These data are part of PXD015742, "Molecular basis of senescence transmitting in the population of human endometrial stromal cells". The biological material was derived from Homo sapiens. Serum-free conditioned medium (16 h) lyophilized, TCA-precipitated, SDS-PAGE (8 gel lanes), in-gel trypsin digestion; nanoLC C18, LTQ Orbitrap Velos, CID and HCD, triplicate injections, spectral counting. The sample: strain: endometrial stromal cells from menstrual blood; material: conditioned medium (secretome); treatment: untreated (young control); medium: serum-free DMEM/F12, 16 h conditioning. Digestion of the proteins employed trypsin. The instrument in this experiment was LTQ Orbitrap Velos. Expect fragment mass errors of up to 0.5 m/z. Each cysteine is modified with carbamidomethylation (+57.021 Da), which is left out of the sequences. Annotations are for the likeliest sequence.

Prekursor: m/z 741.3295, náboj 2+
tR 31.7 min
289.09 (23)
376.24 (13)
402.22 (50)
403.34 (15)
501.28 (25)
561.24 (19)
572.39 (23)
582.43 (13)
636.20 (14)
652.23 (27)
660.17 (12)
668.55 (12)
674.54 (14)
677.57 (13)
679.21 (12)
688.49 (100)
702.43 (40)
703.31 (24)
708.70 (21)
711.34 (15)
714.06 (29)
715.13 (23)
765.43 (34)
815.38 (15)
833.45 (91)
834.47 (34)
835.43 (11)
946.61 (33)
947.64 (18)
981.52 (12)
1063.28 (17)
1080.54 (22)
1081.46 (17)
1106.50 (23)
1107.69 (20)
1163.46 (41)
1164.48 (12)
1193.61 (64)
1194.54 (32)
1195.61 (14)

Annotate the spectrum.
{"y3 +INR": 402.22, "y4 +V": 501.28, "y5 +A": 572.39, "y7 +TC": 833.45, "y8 +I": 946.61, "y9 +C": 1106.50, "y10 +S": 1193.61, "b3 +CQS": 376.24, "b8": 981.52, "b9 +V": 1080.54, "y7-H2O": 815.38, "b9-NH3": 1063.28, "b2 or y2": 289.09, "y3 13C": 403.34, "y7 13C": 834.47, "y8 13C": 947.64, "b9 13C": 1081.46, "y10 13C": 1194.54}

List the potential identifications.
CQSCITCAVINR
Reliability: 90%

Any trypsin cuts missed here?
None.

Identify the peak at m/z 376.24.
Peak at m/z 376.24, assigned b3: the first 3 residues (CQS), charge 1+.

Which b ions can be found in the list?
b3, b8 and b9.

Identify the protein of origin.
Tumor necrosis factor receptor superfamily member 27 (EDA2R, Q9HAV5), residues 58 to 69.